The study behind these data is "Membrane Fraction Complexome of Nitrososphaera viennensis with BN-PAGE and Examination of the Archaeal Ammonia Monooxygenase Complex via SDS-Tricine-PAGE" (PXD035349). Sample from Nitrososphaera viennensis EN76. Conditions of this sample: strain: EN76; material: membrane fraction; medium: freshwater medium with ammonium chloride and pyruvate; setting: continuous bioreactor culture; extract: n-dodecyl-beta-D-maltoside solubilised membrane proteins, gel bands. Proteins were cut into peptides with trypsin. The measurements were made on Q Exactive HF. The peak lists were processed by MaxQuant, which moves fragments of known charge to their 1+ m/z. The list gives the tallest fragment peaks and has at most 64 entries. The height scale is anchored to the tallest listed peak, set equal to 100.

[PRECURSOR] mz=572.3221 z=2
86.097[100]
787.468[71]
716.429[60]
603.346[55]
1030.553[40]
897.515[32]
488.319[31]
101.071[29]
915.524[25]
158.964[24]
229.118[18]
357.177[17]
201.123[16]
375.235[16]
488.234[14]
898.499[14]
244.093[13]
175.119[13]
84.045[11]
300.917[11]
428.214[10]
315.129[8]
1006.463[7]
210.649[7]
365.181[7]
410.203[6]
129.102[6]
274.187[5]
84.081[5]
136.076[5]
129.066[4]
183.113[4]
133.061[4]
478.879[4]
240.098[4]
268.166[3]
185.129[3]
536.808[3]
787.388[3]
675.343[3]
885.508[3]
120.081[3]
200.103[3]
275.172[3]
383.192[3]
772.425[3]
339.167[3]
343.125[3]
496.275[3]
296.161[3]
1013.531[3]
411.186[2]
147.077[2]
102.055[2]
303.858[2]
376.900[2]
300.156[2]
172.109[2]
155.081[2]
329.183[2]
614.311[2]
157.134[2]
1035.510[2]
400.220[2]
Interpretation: IDQALDITVR
Estimated confidence: high, 99%
Modified residues: none
Calculated monoisotopic mass: 1142.6295 Da
Precursor error: +0.1 ppm
Cleavages seen: 9 of 9
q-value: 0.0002
Protein match: Blue (type 1) copper domain-containing protein (NVIE_025630, A0A060HMW5)
Residues: 54-63
Observed mass: 1142.630 Da
Annotation: 86.097 (Imm-L/I) | 787.468 (y7+) | 716.429 (y6+) | 603.346 (y5+) | 1030.553 (y9+) | 897.515 (y8-H2O+) | 488.319 (y4+) | 101.071 (Imm-Q) | 915.524 (y8+) | 229.118 (b2+) | 357.177 (b3+) | 201.123 (a2+) | 375.235 (y3+) | 898.499 (y8-NH3+) | 244.093 (internal DQ) | 175.119 (y1+) | 84.045 (Imm-Q-NH3) | 428.214 (b4+) | 315.129 (internal DQA) | 410.203 (b4-H2O+) | 274.187 (y2+) | 185.129 (internal AL) | 200.103 (internal QA) | 339.167 (b3-H2O+) | 1013.531 (y9-NH3+) | 411.186 (b4-NH3+) | 300.156 (internal ALD) | 172.109 (internal QA-CO) | 329.183 (a3+) | 157.134 (internal AL-CO) | 400.220 (a4+)